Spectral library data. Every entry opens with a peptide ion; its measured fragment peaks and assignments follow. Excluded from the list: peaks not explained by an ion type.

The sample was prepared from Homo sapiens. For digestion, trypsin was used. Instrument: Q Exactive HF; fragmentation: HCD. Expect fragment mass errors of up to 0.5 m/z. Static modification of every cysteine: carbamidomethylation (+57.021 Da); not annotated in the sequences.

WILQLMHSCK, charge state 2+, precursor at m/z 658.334
1. (129.16, 14) y1-H2O
2. (130.13, 15) y1-NH3
3. (147.11, 13) y1
4. (272.17, 100) a2
5. (300.18, 30) b2
6. (394.20, 16) y3
7. (413.16, 14) b3
8. (531.22, 27) y4
9. (662.26, 18) y5
10. (775.31, 25) y6
11. (886.35, 14) y7-NH3
12. (1016.46, 43) y8
13. (1129.69, 11) y9
Assignment confidence: 0.99

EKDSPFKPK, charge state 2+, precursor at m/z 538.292
1. (129.11, 100) y1-H2O
2. (147.20, 12) y1
3. (226.17, 23) y2-H2O
4. (240.14, 45) b2-H2O
5. (244.22, 65) y2
6. (355.13, 15) b3-H2O
7. (372.26, 16) y3
8. (373.21, 51) b3
9. (442.22, 13) b4-H2O
10. (460.25, 17) b4
11. (529.43, 37) prec-H2O++
12. (616.40, 34) y5
13. (703.41, 26) y6
14. (818.48, 41) y7
15. (819.55, 14) y7 13C
Assignment confidence: 0.99

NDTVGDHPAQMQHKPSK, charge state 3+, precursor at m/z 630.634
1. (129.17, 22) y1-H2O
2. (147.17, 17) y1
3. (202.07, 16) a2
4. (213.13, 15) b2-NH3
5. (230.14, 36) b2
6. (313.16, 30) b3-H2O
7. (331.22, 100) y3
8. (459.30, 19) y4
9. (576.34, 37) y10++
10. (596.36, 20) y5
11. (645.01, 35) y11++
12. (722.04, 22) y13-H2O++
13. (731.02, 59) y13++
14. (780.39, 18) b14++ or y14++
15. (831.05, 34) y15++
16. (888.74, 18) y16++
17. (1151.62, 37) y10
18. (1152.55, 15) y10 13C
Assignment confidence: 0.99

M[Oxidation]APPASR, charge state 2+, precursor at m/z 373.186
1. (175.11, 22) y1
2. (191.11, 84) a2
3. (215.70, 18) y4++
4. (219.16, 12) b2
5. (245.16, 7) y2-NH3
6. (264.31, 28) y5++
7. (333.30, 11) y3
8. (413.22, 15) b4
9. (430.25, 100) y4
10. (431.21, 16) y4 13C
11. (510.25, 13) y5-NH3
12. (527.27, 92) y5
13. (528.23, 18) y5 13C
14. (598.35, 16) y6
Assignment confidence: 0.99

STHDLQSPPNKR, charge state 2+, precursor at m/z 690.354
1. (175.16, 35) y1
2. (326.15, 20) b3
3. (441.26, 63) b4
4. (554.18, 31) b5
5. (593.46, 37) y5-H2O
6. (596.29, 57) y10++
7. (611.37, 100) y5
8. (698.49, 51) y6
9. (699.49, 21) y6 13C
10. (769.48, 31) b7
11. (826.47, 58) y7
12. (939.58, 60) y8
13. (940.44, 23) y8 13C
14. (1054.61, 80) y9
Assignment confidence: 0.99